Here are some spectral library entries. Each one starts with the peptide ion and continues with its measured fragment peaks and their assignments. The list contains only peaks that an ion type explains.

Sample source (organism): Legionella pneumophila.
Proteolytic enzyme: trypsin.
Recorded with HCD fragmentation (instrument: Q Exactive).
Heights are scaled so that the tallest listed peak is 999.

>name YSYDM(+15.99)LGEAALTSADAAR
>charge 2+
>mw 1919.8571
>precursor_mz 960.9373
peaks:
1507.7072 47 y15
1443.7061 51 y15-CH4SO
1392.6791 54 y14
1328.6836 49 y14-CH4SO
1245.6432 277 y13
1132.5593 999 y12
1114.5493 51 y12-H2O
1075.5378 219 y11
946.4954 547 y10
928.9379 68 precursor-CH4SO(2+)
875.4581 488 y9
804.4214 404 y8
725.3140 81 b6-CH4SO
691.3373 428 y7
676.2287 79 b5
658.2186 54 b5-H2O
612.2309 54 b5-CH4SO
590.2892 262 y6
529.1927 102 b4
513.1650 71 SYDM(+15.99) internal
503.2571 101 y5
447.1886 43 M(+15.99)LGE internal
432.2200 93 y4
426.1326 136 YDM(+15.99) internal
396.1553 54 b3-H2O
376.1535 58 DM(+15.99)L internal
366.1292 61 SYD internal
317.1930 246 y3
263.0695 134 DM(+15.99) internal
261.1269 54 M(+15.99)L internal
251.1026 135 b2
246.1560 56 y2
223.1077 105 a2
215.1390 64 LT internal
187.1441 52 LT-CO internal
175.1190 138 y1
136.0758 379 imm(Y)
//
Probability: 0.99

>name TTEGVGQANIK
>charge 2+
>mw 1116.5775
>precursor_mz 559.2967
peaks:
1016.5359 29 y10
915.4893 569 y9
897.4790 178 y9-H2O
786.4467 736 y8
769.4205 29 y8-NH3
729.4252 202 y7
630.3568 999 y6
613.3300 86 y6-NH3
573.3351 99 y5
556.3088 31 y5-NH3
499.7658 16 y10-H2O(2+)
470.2247 26 b5-H2O
445.2766 251 y4
428.2498 28 y4-NH3
389.1663 98 b4
374.2395 149 y3
371.1674 34 GQAN internal
371.1555 99 b4-H2O
357.2128 46 y3-NH3
342.1767 28 GVGQ internal
332.1452 23 b3
314.1345 197 b3-H2O
299.1712 26 ANI internal
288.1188 72 TEG internal
286.1395 41 EGV internal
285.1556 18 VGQ internal
270.1083 78 TEG-H2O internal
268.1289 65 EGV-H2O internal
260.1967 70 y2
257.1242 36 GQA internal
231.0974 110 TE internal
228.1341 18 NI internal
213.0867 50 TE-H2O internal
203.1025 558 b2
200.1391 17 NI-CO internal
187.0713 84 EG internal
186.0873 110 GQ internal
185.0920 568 b2-H2O
175.1077 645 a2
169.0609 40 EG-H2O internal
159.0763 90 EG-CO internal
157.0971 276 GV internal
147.1128 157 y1
130.0863 427 y1-NH3
129.1023 112 y1-H2O
102.0554 112 imm(E)
//
Probability: 0.99

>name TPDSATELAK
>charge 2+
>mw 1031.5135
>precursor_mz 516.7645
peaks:
931.4731 179 y9
834.4201 965 y8
816.4106 63 y8-H2O
797.3677 19 b8-H2O
719.3932 670 y7
702.2935 60 b7
701.3826 43 y7-H2O
684.2833 46 b7-H2O
632.3610 198 y6
601.2455 50 PDSATE internal
561.3239 219 y5
507.7575 74 precursor-H2O(2+)
472.2034 47 b5
466.2401 999 y9(2+)
460.2767 74 y4
457.2342 197 y9-H2O(2+)
454.1934 40 b5-H2O
401.1663 60 b4
383.1560 21 b4-H2O
371.1559 67 PDSA internal
331.2334 135 y3
314.1345 126 b3
300.1186 83 PDS internal
296.1237 101 b3-H2O
231.0972 34 TE internal
218.1498 214 y2
213.0867 353 PD internal
203.0663 32 DS internal
200.1390 59 y2-H2O
199.1077 305 b2
185.0920 128 PD-CO internal
181.0970 49 b2-H2O
175.0711 38 DS-CO internal
171.1127 580 a2
147.1127 295 y1
130.0863 172 y1-NH3
129.1023 287 y1-H2O
//
Probability: 0.99